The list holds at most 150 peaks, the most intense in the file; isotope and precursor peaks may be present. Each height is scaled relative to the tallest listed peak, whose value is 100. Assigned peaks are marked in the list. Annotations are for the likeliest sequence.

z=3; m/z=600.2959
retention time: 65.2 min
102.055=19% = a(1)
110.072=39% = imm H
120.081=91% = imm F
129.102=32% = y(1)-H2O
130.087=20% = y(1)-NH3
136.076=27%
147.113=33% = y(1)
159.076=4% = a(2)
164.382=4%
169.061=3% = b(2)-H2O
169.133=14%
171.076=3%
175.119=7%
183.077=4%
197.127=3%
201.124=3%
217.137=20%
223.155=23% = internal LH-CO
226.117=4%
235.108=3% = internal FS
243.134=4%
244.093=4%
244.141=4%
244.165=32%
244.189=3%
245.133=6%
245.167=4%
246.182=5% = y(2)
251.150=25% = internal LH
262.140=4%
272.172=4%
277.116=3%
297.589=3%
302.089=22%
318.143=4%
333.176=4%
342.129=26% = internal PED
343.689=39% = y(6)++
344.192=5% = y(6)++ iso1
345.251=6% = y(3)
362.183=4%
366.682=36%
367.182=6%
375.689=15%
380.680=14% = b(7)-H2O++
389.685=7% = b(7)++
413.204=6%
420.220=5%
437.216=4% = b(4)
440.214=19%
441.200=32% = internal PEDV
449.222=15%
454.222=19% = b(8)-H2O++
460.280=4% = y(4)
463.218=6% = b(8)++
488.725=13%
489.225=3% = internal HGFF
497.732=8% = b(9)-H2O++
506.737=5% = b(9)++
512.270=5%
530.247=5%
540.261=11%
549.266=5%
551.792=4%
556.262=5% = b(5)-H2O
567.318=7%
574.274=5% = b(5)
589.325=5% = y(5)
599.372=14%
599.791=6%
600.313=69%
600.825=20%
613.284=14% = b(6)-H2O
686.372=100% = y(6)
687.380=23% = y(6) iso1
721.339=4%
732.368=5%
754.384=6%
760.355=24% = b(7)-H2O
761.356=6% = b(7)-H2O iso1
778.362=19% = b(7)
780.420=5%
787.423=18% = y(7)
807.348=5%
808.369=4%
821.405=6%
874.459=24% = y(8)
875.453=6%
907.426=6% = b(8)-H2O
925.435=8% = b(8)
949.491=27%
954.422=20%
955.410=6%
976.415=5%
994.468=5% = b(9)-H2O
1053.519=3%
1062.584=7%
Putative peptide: EGLHHGFFSTPEDVVK
Probability correct: 99%
PTMs: none; Intensity explained: 57%; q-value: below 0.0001

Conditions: Taxon: Arabidopsis thaliana. Experimental condition: strain: Columbia-0; genotype: wild type. The digestion used trypsin. The measurements used Q Exactive HF as the mass spectrometer and HCD for fragmentation.